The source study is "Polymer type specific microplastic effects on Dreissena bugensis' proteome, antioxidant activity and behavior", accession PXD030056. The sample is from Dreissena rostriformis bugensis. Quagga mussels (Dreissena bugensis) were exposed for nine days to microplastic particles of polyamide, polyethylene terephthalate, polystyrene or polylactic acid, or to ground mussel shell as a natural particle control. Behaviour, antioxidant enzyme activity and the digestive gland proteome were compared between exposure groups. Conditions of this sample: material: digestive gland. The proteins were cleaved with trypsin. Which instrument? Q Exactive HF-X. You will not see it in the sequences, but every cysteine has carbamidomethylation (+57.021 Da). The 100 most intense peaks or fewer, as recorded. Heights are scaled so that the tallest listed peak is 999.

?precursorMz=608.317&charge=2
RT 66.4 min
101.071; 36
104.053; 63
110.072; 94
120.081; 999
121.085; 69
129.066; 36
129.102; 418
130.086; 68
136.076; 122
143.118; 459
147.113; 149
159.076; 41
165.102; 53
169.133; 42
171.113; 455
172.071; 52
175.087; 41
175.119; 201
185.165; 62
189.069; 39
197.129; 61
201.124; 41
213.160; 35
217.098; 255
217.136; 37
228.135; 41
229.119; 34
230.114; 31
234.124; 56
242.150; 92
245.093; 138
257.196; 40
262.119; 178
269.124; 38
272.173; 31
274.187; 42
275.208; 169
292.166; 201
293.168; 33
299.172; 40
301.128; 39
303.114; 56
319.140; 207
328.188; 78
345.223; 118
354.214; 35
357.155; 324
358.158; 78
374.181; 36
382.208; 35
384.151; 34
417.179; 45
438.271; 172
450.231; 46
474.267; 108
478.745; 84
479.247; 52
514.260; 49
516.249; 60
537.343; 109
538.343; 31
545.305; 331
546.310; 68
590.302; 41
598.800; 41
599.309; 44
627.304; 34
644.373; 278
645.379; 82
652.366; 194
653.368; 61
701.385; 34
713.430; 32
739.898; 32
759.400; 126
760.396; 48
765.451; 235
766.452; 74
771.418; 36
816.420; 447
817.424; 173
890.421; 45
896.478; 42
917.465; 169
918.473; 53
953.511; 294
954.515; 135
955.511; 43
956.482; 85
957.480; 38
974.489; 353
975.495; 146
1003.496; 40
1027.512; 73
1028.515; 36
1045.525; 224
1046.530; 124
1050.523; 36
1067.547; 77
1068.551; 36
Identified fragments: y1 at 175.119, y2 at 274.187, y3 at 345.223, y4 at 474.267, y5 at 545.305, y6 at 644.373, y7 at 759.400, y8 at 816.420, y9 at 917.465, y10 at 974.489, y11 at 1045.525, b2 at 171.113, b3 at 242.150, b4 at 299.172, y9-H2O(2+) at 450.231, y10-H2O at 956.482, y10-H2O(2+) at 478.745, y11-H2O at 1027.512, y11-H2O(2+) at 514.260, b5-H2O at 382.208, a2 at 143.118, parent-H2O(2+) at 599.309, internal-AGT at 230.114, y10-H2O(2+) isotope at 479.247, y5 isotope at 546.310, y6 isotope at 645.379, y8 isotope at 817.424, y9 isotope at 918.473, y10-H2O isotope at 957.480, y10 isotope at 975.495, y11-H2O isotope at 1028.515, y11 isotope at 1046.530
ID: GLAGTGDVAEAVR [0.99]
Modifications: none; Theoretical neutral mass: 1214.6255 Da; Intensity explained: 41%; Bonds covered: 11 of 12; Precursor neutral mass: 1214.619 Da; Order not fixed by the main ion series: G1-L2